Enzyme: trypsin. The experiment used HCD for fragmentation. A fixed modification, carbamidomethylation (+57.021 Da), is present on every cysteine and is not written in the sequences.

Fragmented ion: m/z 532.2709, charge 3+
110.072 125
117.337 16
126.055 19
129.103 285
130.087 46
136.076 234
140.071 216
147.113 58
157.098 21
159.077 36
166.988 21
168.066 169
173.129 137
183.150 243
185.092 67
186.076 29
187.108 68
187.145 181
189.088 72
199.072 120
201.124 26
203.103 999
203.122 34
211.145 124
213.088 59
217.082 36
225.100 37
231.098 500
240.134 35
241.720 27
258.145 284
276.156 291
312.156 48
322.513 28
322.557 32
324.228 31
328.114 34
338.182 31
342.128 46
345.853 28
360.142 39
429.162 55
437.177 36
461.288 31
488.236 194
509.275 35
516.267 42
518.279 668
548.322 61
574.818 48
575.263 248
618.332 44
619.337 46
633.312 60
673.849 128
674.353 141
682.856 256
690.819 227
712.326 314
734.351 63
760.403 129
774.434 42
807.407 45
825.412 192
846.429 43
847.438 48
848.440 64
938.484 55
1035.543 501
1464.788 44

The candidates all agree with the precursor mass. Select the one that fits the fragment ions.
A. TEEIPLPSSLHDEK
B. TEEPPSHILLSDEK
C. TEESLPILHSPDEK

Option C.

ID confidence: 99%
Ions assigned:
- y1 +K, 147.113
- y2 +E, 276.156
- y4 +PD, 488.236
- y5 +S, 575.263
- y6 +H, 712.326
- y7 +L, 825.412
- y8 +I, 938.484
- y9 +P, 1035.543
- y9++, 518.279
- y10++ +L, 574.818
- y11++ +S, 618.332
- y12++ +E, 682.856
- b2 +TE, 231.098
- b3 +E, 360.142
- y1-H2O, 129.103
- y1-NH3, 130.087
- y2-H2O, 258.145
- y7-H2O, 807.407
- y9-H2O++, 509.275
- y12-H2O++, 673.849
- y12-NH3++, 674.353
- b2-H2O, 213.088
- b3-H2O, 342.128
- b4-H2O, 429.162
- a2, 203.103
- int(SP-CO), 157.098
- int(SL-CO), 173.129
- int(LP-CO), 183.150
- int(SP), 185.092
- int(ES-CO), 189.088
- int(ES-H2O), 199.072
- int(SL), 201.124
- int(LP), 211.145
- int(ES), 217.082
- int(HS), 225.100
- int(LPI), 324.228
- int(LHS), 338.182
- int(HSPD), 437.177
- int(PILH), 461.288
- int(PILHS), 548.322
- imm. H, 110.072